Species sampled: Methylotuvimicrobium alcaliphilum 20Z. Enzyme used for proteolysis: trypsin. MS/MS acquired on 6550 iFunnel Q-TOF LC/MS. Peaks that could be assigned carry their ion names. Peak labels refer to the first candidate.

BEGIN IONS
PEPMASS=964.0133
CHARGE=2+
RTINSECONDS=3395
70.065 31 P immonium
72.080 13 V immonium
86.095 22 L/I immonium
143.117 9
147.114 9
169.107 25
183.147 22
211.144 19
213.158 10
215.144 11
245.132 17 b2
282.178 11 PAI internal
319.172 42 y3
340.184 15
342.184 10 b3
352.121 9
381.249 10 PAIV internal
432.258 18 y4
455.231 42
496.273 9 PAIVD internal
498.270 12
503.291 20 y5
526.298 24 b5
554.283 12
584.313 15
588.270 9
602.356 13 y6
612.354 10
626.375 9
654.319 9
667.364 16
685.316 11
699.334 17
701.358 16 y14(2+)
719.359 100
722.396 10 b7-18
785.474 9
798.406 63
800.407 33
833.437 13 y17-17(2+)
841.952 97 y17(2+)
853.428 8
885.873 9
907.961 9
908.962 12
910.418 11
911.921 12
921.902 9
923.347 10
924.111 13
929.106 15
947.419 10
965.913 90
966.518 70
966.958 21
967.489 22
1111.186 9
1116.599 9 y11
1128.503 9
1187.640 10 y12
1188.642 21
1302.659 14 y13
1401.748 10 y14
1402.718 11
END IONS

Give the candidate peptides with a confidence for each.
LMPAIVDASNAELVAIGSR
Match confidence: near certain